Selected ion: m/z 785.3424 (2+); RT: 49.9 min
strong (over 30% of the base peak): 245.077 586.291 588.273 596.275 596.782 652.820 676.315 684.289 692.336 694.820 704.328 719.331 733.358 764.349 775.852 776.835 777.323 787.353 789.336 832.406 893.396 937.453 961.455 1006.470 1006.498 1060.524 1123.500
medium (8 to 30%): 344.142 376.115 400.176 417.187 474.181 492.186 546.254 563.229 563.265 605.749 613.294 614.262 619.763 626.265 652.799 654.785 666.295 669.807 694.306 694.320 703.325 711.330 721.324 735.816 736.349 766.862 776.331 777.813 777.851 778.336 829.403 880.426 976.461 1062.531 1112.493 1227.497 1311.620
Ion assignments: b2+ 245.077, b3+ 376.115, y5+ 586.291, y12-NH3++ 654.785, y6+ 733.358, prec-H2O++ 776.331, y7+ 880.426, y8+ 937.453, y10+ 1123.500
Likeliest peptide: DEMAGEGFFPDQAR (confidence 0.99)
Elemental formula: C67H96N18O24S; Monoisotopic mass: 1568.6566 Da; Bonds covered: 7 of 13; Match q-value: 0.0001; Source protein: Torsin-4A (TOR4A, Q9NXH8); Position in protein: 377-390; Observed mass: 1568.670 Da

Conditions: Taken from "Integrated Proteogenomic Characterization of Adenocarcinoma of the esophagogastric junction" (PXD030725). In terms of species, the sample is from Homo sapiens. Experimental condition: material: esophagogastric junction tissue. Proteins were cut into peptides with trypsin. The data come from autoflex.